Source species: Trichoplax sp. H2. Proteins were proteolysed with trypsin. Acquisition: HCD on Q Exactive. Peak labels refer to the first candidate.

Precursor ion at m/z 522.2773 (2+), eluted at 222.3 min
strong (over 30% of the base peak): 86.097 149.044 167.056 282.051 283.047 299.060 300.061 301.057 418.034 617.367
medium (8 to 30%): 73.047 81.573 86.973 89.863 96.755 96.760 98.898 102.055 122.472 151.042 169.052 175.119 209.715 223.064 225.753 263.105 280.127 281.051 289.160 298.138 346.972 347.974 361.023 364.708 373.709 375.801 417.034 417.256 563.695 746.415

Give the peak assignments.
y1 at 175.119 | y2 at 289.160 | y3 at 417.256 | y5 at 617.367 | y6 at 746.415 | y6^2 at 373.709 | b3 at 298.138 | y6-H2O^2 at 364.708 | b3-H2O at 280.127 | immonium L/I at 86.097 | immonium E at 102.055

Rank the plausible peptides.
[-17.0265]-QSVESIKNR
Reliability: 0.99

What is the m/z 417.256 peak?
That peak, m/z 417.256, is y3: the last 3 residues (KNR), charge 1+.

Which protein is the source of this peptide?
Aminopeptidase (TRIADDRAFT_20166, B3RHX4, Trichoplax adhaerens), residues 866 to 874.